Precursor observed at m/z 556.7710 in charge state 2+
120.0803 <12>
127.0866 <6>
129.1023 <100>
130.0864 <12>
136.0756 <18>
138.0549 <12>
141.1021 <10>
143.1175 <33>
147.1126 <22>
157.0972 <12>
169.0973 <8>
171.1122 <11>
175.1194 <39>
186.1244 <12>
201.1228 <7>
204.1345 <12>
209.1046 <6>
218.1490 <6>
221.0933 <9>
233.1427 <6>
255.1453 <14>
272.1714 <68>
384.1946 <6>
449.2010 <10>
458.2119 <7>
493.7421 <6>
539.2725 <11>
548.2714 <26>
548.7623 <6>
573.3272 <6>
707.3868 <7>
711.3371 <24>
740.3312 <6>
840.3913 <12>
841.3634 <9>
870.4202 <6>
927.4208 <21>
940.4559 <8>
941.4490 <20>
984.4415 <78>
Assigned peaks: 120.0803 [immonium F], 136.0756 [immonium Y], 169.0973 [b2-NH3], 175.1194 [y1], 186.1244 [b2], 255.1453 [b3-H2O], 272.1714 [y2], 384.1946 [b4-H2O], 711.3371 [y5], 840.3913 [y6], 841.3634 [b7], 927.4208 [y7], 984.4415 [y8]
Candidate: KGSEYFEPR (prob. 99%)
Modifications: none
Elemental formula: C50H73N13O16
Mass error: -2.1 ppm
Bond coverage: 6 of 8
Neutral mass: 1111.527 Da
Order taken from the database: Y5-E7

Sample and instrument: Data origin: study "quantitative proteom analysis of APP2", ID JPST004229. Taxonomy: Arabidopsis thaliana. Peptides were generated by digestion with trypsin. Which instrument and fragmentation? Orbitrap Exploris 480 and HCD.